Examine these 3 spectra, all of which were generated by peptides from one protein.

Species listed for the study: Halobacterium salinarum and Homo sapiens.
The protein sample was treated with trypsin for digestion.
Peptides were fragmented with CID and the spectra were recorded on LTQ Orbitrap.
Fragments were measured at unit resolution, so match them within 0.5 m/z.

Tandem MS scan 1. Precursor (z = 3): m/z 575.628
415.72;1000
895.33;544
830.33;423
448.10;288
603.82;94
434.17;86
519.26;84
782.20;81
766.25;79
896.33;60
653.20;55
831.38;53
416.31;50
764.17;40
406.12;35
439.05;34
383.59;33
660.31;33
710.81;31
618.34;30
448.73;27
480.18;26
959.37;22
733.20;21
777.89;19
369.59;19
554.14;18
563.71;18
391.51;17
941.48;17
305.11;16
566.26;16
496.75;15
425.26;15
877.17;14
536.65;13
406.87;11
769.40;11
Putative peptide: GIDHTEIEPDVITSAK
Confidence: 0.99
Fragment matches:
415.72;1000 <y8++>
895.33;544 <b8>
830.33;423 <y8>
448.10;288 <b8++>
603.82;94 <b11++>
434.17;86 <unassigned>
519.26;84 <y5>
782.20;81 <unassigned>
766.25;79 <b7>
896.33;60 <b8 iso1>
653.20;55 <b6>
831.38;53 <y8 iso1>
416.31;50 <unassigned>
764.17;40 <unassigned>
406.12;35 <y4>
439.05;34 <unassigned>
383.59;33 <b7++>
660.31;33 <b12++>
710.81;31 <b13++>
618.34;30 <y6>
448.73;27 <unassigned>
480.18;26 <y9++>
959.37;22 <y9>
733.20;21 <y7>
777.89;19 <unassigned>
369.59;19 <unassigned>
554.14;18 <unassigned>
563.71;18 <unassigned>
391.51;17 <unassigned>
941.48;17 <unassigned>
305.11;16 <unassigned>
566.26;16 <unassigned>
496.75;15 <unassigned>
425.26;15 <unassigned>
877.17;14 <unassigned>
536.65;13 <unassigned>
406.87;11 <unassigned>
769.40;11 <unassigned>

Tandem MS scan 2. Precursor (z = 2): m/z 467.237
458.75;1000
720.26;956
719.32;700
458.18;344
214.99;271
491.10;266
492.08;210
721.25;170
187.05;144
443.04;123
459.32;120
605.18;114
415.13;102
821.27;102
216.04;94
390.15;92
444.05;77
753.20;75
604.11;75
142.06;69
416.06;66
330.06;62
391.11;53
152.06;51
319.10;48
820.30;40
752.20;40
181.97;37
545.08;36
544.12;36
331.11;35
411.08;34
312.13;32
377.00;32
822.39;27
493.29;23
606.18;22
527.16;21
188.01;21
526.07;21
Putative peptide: LTDITAHY
Confidence: 0.99
Fragment matches:
458.75;1000 <unassigned>
720.26;956 <unassigned>
719.32;700 <y6>
458.18;344 <parent-H2O++>
214.99;271 <b2>
491.10;266 <y4>
492.08;210 <unassigned>
721.25;170 <unassigned>
187.05;144 <a2>
443.04;123 <b4>
459.32;120 <unassigned>
605.18;114 <unassigned>
415.13;102 <a4>
821.27;102 <unassigned>
216.04;94 <unassigned>
390.15;92 <y3>
444.05;77 <unassigned>
753.20;75 <unassigned>
604.11;75 <y5>
142.06;69 <unassigned>
416.06;66 <unassigned>
330.06;62 <b3>
391.11;53 <unassigned>
152.06;51 <unassigned>
319.10;48 <y2>
820.30;40 <y7>
752.20;40 <b7>
181.97;37 <y1>
545.08;36 <unassigned>
544.12;36 <b5>
331.11;35 <unassigned>
411.08;34 <unassigned>
312.13;32 <b3-H2O>
377.00;32 <unassigned>
822.39;27 <unassigned>
493.29;23 <unassigned>
606.18;22 <unassigned>
527.16;21 <unassigned>
188.01;21 <unassigned>
526.07;21 <b5-H2O>

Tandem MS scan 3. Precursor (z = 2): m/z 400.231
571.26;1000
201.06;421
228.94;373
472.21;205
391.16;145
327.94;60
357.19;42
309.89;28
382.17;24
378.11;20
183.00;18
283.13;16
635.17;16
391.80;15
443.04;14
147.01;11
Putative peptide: DLVDPLK
Confidence: 0.98
Fragment matches:
571.26;1000 <y5>
201.06;421 <a2>
228.94;373 <b2>
472.21;205 <y4>
391.16;145 <parent-H2O++>
327.94;60 <b3>
357.19;42 <y3>
309.89;28 <unassigned>
382.17;24 <unassigned>
378.11;20 <unassigned>
183.00;18 <unassigned>
283.13;16 <unassigned>
635.17;16 <unassigned>
391.80;15 <unassigned>
443.04;14 <unassigned>
147.01;11 <y1>

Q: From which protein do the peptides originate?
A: Pyridoxal phosphate-dependent aminotransferase (VNG_1524C, Q9HPQ4, Halobacterium salinarum).

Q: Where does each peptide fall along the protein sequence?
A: DLVDPLK (86-92), LTDITAHY (121-128), GIDHTEIEPDVITSAK (287-302).

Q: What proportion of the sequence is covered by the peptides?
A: covered=31; length=458 residues; coverage=7%